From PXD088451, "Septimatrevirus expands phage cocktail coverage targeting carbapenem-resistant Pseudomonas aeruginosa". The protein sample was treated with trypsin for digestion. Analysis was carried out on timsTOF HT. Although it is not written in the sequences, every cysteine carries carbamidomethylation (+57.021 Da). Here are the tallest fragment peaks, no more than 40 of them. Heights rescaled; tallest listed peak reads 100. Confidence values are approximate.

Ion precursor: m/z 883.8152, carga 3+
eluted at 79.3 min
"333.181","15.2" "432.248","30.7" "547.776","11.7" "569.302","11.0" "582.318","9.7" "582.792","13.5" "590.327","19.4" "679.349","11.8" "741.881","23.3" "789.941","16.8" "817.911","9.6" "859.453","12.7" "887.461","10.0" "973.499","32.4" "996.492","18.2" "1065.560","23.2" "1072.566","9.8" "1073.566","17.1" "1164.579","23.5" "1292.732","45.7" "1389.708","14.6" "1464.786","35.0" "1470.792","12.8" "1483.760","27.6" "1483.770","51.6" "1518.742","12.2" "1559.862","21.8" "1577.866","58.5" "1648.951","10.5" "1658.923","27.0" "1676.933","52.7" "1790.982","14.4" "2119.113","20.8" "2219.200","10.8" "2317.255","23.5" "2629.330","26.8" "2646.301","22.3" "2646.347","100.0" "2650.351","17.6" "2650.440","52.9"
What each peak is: 333.181 = y3; 432.248 = y4; 590.327 = b11++; 679.349 = y13++; 859.453 = y8; 973.499 = y9; 1072.566 = y10; 1292.732 = b12; 1464.786 = b14; 1470.792 = y14; 1559.862 = b15-H2O; 1577.866 = b15; 1648.951 = a16; 1658.923 = b16-H2O; 1676.933 = b16; 1790.982 = b17; 2119.113 = b20; 2317.255 = b22
First choice: TIRPAIQDNGLIGDLVNNN[Deamidated]VVVEGK
Certainty: 50%
Other contenders: TIRPAIQDNGLIGDLVNN[Deamidated]NVVVEGK (confidence 35%)
The site of the modification is ambiguous.